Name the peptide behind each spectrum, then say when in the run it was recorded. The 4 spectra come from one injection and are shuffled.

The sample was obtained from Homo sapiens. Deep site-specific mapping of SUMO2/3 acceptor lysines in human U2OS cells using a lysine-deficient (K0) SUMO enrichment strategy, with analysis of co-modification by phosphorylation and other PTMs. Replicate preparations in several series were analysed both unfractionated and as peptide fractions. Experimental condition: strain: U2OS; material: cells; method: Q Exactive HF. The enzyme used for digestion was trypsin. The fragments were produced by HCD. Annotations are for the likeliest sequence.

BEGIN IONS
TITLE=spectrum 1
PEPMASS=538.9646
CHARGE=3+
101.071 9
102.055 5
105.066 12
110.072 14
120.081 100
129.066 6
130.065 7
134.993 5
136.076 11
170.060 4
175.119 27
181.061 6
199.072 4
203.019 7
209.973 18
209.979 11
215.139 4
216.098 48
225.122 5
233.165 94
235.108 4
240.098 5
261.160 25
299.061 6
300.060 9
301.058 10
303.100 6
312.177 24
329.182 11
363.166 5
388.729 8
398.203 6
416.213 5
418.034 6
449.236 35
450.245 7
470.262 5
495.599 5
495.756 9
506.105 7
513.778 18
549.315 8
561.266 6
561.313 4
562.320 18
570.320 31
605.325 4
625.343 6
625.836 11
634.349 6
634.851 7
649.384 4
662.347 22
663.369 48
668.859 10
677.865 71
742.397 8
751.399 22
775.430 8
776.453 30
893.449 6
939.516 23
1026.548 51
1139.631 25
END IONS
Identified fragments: 101.071: immonium Q, 110.072: immonium H, 120.081: immonium F, 136.076: immonium Y, 175.119: y1, 215.139: internal-LT, 216.098: internal-SQ, 225.122: y3^2+, 233.165: a2, 235.108: internal-FS, 261.160: b2, 312.177: y2, 329.182: internal-SQL, 363.166: internal-FSQ, 388.729: y6^2+, 416.213: internal-SQLS, 449.236: y3, 470.262: y7^2+, 513.778: y8^2+, 561.313: y9-18^2+, 562.320: y4, 570.320: y9^2+, 625.343: y10-18^2+, 625.836: y10-17^2+, 634.349: y10^2+, 634.851: y10^2+ isotope, 663.369: y5, 668.859: y11-18^2+, 677.865: y11^2+, 742.397: y12-18^2+, 751.399: y12^2+, 776.453: y6, 939.516: y7, 1026.548: y8, 1139.631: y9
Leading candidate: LFSQLSYLTIHHR - firm
Eluted at 84.5 min

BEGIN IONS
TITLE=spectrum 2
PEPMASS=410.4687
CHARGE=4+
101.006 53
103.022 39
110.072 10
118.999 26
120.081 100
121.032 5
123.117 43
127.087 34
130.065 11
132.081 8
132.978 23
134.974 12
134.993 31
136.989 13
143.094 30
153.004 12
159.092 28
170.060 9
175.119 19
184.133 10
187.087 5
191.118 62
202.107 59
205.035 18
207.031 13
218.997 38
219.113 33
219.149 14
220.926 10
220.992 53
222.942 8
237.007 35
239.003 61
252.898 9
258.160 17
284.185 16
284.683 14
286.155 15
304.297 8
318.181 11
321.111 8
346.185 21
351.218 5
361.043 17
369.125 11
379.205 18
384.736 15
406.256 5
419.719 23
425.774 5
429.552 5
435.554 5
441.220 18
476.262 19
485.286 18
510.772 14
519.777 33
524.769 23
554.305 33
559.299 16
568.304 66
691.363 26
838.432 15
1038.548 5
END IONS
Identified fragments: 110.072: immonium H, 120.081: immonium F, 159.092: immonium W, 175.119: y1, 191.118: a2, 219.113: b2, 258.160: internal-VW-28, 286.155: internal-VW, 318.181: b3, 346.185: y5^2+, 379.205: y9^3+, 419.719: y6^2+, 441.220: y3, 476.262: y7^2+, 510.772: y8-18^2+, 519.777: y8^2+, 554.305: y4, 559.299: y9-18^2+, 568.304: y9^2+, 691.363: y5, 838.432: y6, 1038.548: y8
Leading candidate: AFVWPSLFHLHER - firm
Eluted at 112.1 min

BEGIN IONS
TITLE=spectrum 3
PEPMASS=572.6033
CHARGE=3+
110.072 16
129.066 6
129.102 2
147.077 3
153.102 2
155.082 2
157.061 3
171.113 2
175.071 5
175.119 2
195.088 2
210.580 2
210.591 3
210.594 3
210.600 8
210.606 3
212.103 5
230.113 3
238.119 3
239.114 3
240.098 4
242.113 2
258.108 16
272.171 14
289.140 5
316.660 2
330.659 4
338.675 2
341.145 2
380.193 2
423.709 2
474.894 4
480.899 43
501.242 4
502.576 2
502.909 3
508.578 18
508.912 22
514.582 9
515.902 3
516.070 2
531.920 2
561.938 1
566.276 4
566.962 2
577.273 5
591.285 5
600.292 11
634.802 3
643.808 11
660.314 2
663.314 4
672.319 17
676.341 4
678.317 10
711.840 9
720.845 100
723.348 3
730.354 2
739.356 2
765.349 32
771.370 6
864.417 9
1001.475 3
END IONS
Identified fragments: 110.072: immonium H, 147.077: a2, 155.082: internal-PG, 157.061: b2-18, 175.071: b2, 175.119: y1, 239.114: internal-TH, 242.113: internal-PGS, 258.108: b3-18, 330.659: y7-18^2+, 423.709: y9-18^2+, 480.899: y15^3+, 501.242: y10^2+, 514.582: y16^3+, 577.273: internal-PGSPTH, 591.285: y6, 600.292: y12^2+, 634.802: y13-18^2+, 643.808: y13^2+, 663.314: y14-18^2+, 672.319: y14^2+, 678.317: y7, 711.840: y15-18^2+, 720.845: y15^2+, 765.349: y8, 771.370: y16^2+, 864.417: y9, 1001.475: y10
Leading candidate: SSTPGSPTHVSSGSNASR - firm
Eluted at 10.5 min

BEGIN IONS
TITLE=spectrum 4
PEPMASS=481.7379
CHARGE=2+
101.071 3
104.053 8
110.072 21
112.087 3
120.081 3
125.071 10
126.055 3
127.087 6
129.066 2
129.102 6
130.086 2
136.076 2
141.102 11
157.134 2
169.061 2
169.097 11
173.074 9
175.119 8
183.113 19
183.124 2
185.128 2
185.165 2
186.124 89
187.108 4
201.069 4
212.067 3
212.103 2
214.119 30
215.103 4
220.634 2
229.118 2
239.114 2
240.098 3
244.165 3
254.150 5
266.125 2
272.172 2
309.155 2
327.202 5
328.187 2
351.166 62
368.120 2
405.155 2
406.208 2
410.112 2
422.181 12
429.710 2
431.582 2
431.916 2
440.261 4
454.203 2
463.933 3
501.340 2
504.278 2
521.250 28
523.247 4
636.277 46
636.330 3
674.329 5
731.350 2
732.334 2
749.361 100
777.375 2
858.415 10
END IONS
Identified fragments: 112.087: immonium R-17, 169.097: internal-VS-18, 175.119: y1, 186.124: a2, 187.108: internal-VS, 214.119: b2, 215.103: internal-DV, 229.118: internal-LD, 327.202: b3, 328.187: internal-VLD, 405.155: y3-17, 422.181: y3, 521.250: y4, 636.277: y5, 731.350: y6-18, 732.334: y6-17, 749.361: y6
Leading candidate: NVLDVSC(+57.02)R - firm
Eluted at 35.6 min